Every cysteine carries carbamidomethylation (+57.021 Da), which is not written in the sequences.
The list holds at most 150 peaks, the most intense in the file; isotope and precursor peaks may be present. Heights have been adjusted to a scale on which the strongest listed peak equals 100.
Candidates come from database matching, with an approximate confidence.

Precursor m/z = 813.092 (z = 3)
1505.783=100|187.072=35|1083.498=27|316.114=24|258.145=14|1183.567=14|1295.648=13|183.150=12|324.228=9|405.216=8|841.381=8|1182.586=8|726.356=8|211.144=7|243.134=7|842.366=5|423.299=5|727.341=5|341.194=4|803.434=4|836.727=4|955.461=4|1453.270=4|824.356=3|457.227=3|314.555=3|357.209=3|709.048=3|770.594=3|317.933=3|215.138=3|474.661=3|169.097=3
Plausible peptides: {"GEELFTGVVPILVELDGDVNGHK": "90%"}
Intensity explained: 83%
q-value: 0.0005
From protein: Green fluorescent protein (GFP, P42212)
Residues: 4-26
Taxon: Aequorea victoria
Measured neutral mass: 2436.254 Da
Residues whose order the peaks leave open: G1-E2, L4-V9, P10-I11, E14-L15, G17-N20, G21-K23
Fragment matches:
183.150 → internal-PI-CO
187.072 → b2+
211.144 → internal-PI
215.138 → internal-EL-CO
243.134 → internal-EL
258.145 → internal-TGV
316.114 → b3+
324.228 → internal-PIL
341.194 → y3+
405.216 → internal-FTGV
423.299 → internal-VPIL
457.227 → internal-VELD
726.356 → y7+
824.356 → y8-NH3+
841.381 → y8+
1083.498 → y10+
1182.586 → y11+
1295.648 → y12+
1505.783 → y14+

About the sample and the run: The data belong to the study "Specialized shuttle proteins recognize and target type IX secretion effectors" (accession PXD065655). Sample species: Flavobacterium johnsoniae. Experimental condition: strain: CJ1827 (streptomycin-resistant derivative of ATCC 17061); material: cell lysate; medium: Casitone Yeast Extract (CYE); extract: anti-GFP co-immunoprecipitation after DSSO cross-linking. The digestion used trypsin. What were the spectra measured on? Q Exactive Plus. Fragment m/z values are singly charged equivalents where a charge could be assigned, and as recorded otherwise.